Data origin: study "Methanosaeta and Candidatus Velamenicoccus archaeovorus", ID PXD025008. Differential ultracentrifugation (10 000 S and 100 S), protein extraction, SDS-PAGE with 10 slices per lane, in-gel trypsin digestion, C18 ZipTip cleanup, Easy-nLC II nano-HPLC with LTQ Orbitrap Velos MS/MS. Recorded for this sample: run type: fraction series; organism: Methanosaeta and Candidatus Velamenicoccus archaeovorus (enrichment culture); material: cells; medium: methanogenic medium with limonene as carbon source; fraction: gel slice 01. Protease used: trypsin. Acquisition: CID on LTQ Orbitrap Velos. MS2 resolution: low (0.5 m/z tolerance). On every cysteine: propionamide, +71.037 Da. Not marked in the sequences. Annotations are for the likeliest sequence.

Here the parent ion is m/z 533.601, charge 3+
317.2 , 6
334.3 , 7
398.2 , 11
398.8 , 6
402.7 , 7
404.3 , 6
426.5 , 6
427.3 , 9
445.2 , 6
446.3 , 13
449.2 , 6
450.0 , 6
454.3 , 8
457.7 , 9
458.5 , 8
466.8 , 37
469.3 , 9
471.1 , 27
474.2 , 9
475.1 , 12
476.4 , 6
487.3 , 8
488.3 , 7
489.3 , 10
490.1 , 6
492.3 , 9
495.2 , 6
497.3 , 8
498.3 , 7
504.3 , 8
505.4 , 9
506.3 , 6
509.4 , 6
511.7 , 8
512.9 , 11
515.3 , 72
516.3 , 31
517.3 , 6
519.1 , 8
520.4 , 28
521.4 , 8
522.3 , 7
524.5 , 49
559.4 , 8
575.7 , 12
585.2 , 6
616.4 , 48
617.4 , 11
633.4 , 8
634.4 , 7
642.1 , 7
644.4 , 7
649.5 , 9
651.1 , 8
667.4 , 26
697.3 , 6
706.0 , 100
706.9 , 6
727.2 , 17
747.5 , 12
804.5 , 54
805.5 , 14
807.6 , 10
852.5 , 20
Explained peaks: {"446.3": "y4", "559.4": "y5 +L", "616.4": "y6 +G", "747.5": "y7 +M", "804.5": "y8 +G", "466.8": "y9^2+ +Q", "575.7": "y11^2+ +AF", "706.0": "y13^2+ +PY", "449.2": "b4", "520.4": "b5 +A", "667.4": "b6 +F", "398.2": "b7^2+ +Q", "852.5": "b8 +G", "727.2": "b14^2+", "492.3": "b9^2+ or a5", "521.4": "b5 isotope", "617.4": "y6 isotope", "805.5": "y8 isotope"}
Best candidate: TSPYAFQGMGLEGLK (confidence 99%)
Calculated mass: 1597.7810 Da
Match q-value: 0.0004
Precursor neutral mass: 1597.781 Da
Residues the ladder does not order: T1-S2, P3-Y4, E12-L14